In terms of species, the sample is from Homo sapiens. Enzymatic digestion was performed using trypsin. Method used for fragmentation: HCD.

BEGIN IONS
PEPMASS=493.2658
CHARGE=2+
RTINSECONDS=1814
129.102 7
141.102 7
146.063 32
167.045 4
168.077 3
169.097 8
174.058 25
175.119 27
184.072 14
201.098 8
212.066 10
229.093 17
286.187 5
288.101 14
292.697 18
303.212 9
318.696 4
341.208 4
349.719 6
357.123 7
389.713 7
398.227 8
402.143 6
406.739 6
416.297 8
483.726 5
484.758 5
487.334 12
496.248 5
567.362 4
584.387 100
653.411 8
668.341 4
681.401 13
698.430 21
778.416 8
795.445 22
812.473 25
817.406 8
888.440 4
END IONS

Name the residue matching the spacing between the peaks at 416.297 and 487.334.
The residue mass of alanine (A) is 71.037, which matches the gap of 71.037.

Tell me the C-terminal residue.
It is arginine (R).

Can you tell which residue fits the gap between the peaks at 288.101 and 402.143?
The step is 114.042; asparagine (N) has residue mass 114.043 and matches it.

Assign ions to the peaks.
y1 +R (175.119), y2 +K (303.212), y3 +I (416.297), y4 +A (487.334), y5 +P (584.387), y5++ (292.697), y6 +N (698.430), y6++ (349.719), y7 +N (812.473), y7++ (406.739), b1 +[Acetyl]-M (174.058), b2 +N (288.101), b3 +N (402.143), y2-NH3 (286.187), y5-NH3 (567.362), y6-NH3 (681.401), y6-NH3++ (341.208), y7-NH3 (795.445), y7-NH3++ (398.227), a1 (146.063), int. PA-CO (141.102), int. PA (169.097), int. NN-CO (201.098), int. NN (229.093)

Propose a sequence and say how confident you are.
[Acetyl]-MNNPAIKR (0.99)

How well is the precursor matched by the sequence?
The computed m/z is 493.2660; the error is therefore -0.4 ppm.